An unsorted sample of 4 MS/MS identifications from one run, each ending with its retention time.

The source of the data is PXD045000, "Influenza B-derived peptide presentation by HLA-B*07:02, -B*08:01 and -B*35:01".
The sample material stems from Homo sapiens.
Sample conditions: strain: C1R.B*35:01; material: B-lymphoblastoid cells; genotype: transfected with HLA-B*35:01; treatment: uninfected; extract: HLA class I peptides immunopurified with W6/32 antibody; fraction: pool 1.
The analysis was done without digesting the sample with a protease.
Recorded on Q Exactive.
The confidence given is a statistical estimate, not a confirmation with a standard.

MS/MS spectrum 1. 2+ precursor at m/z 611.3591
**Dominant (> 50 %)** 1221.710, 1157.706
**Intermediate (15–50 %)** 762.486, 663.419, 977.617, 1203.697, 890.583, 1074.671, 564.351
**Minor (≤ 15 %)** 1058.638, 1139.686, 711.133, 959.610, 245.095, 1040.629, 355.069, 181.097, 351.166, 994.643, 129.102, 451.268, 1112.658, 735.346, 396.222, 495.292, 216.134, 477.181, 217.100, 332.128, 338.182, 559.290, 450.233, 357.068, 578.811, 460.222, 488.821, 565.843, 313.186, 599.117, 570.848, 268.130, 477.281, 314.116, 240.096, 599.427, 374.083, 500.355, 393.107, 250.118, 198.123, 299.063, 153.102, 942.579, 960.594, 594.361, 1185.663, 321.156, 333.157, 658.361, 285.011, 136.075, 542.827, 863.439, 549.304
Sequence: M[+15.9949]PSKVVILRY
Reliability: very high
Could also be: none found
Peak assignments:
ion	m/z
imm(Y)	136.075
b2-64	181.097
internal SK-18	198.123
internal SK	216.134
a2	217.100
b2	245.095
b3-64	268.130
internal PSK	313.186
b3-18	314.116
y2-17	321.156
b3	332.128
y2	338.182
b4-64	396.222
y3	451.268
b4	460.222
b5-64	495.292
b5	559.290
y4	564.351
b6-64	594.361
b6	658.361
y5	663.419
y6	762.486
y7	890.583
y8-18	959.610
y8-17	960.594
y8	977.617
b9	1040.629
y9	1074.671
precursor	1221.710
RT (min): 38.6

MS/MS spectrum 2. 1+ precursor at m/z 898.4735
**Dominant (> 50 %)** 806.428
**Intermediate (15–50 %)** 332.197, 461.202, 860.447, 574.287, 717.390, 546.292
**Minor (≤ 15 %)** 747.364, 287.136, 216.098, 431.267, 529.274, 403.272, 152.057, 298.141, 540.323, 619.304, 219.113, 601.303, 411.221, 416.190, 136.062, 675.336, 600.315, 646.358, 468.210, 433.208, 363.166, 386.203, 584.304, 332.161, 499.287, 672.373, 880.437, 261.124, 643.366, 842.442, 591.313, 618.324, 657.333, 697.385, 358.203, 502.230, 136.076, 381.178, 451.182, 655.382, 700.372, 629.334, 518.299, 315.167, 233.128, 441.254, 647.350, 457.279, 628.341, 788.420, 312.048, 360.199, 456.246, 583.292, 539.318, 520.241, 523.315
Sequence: FALVSQAY
Reliability: very high
Could also be: none found
Peak assignments:
ion	m/z
imm(Y)	136.076
b2	219.113
b3	332.197
y3-18	363.166
y3	381.178
a4	403.272
b4	431.267
y4-17	451.182
y4	468.210
b5	518.299
b6-18	628.341
b6-17	629.334
b6	646.358
b7-17	700.372
b7	717.390
RT (min): 59.1

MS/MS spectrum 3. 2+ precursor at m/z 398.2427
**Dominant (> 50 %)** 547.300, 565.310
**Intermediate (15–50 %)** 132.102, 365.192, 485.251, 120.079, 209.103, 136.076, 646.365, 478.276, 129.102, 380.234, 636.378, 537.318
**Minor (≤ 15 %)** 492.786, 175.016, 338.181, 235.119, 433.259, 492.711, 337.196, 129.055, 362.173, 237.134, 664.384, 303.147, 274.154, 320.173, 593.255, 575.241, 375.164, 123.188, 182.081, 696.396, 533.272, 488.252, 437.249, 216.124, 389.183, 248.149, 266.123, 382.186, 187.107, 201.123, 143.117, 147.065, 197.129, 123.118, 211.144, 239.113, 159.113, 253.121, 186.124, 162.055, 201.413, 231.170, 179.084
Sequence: HAGVISVL
Reliability: high
Could also be: none found
Peak assignments:
ion	m/z
y1	132.102
internal SV-28	159.113
internal SV	187.107
internal IS	201.123
b2	209.103
y2	231.170
b3	266.123
b6-18(2+)	274.154
a4	337.196
b4	365.192
b5	478.276
a6	537.318
b6-18	547.300
b6	565.310
a7	636.378
b7-18	646.365
b7	664.384
RT (min): 44.8

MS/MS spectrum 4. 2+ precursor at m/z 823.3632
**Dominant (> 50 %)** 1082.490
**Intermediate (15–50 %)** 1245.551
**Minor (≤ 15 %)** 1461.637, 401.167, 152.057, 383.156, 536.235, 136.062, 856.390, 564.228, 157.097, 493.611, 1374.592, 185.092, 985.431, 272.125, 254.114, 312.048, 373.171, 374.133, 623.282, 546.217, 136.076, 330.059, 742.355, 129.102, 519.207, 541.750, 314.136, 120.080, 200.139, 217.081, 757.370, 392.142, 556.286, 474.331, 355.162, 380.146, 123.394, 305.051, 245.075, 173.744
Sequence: SPSEYPENGERFSF
Reliability: very high
Could also be: none found
Peak assignments:
ion	m/z
imm(F)	120.080
imm(Y)	136.076
a2	157.097
b2	185.092
internal SE	217.081
b3-18	254.114
b3	272.125
internal PSE	314.136
a4	373.171
internal SEY	380.146
b4-18	383.156
b4	401.167
internal EYPE	519.207
a5	536.235
y9(2+)	541.750
b5-18	546.217
y4	556.286
b5	564.228
y10(2+)	623.282
y6	742.355
y7	856.390
y8	985.431
y9	1082.490
y10	1245.551
y11	1374.592
y12	1461.637
RT (min): 49.7